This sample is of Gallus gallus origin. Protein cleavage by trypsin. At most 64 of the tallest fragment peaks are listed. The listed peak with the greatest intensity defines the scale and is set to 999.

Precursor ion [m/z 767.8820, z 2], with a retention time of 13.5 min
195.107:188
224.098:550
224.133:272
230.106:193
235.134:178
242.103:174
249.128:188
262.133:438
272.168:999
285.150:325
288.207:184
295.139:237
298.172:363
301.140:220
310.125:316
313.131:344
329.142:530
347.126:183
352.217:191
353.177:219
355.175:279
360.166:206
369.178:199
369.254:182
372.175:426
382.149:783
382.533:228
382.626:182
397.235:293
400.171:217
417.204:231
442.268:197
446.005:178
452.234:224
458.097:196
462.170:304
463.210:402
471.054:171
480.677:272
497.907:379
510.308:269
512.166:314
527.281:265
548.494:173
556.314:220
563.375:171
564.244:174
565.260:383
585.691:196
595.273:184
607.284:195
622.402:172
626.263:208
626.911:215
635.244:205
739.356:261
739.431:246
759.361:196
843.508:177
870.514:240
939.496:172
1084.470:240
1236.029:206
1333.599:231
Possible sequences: {"SPGSAPVTVIYSNDK": "99%"}
PTMs: none | Calculated mass: 1533.7675 Da | Share of listed intensity explained: 20% | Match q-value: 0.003 | From protein: Ig-like domain-containing protein (A0A8V0ZZD4) | Residues: 42-56 | Precursor neutral mass: 1533.749 Da | Residues the ladder does not order: S1-G3, P6-V7, T8-V9, S12-N13, D14-K15
Explained peaks:
b3-H2O	224.098
b3	242.103
y2	262.133
b4	329.142
b5	400.171
y4	463.210
y5	626.263
y6	739.356
parent-NH3^2+	759.361
y8	939.496
y13-NH3	1333.599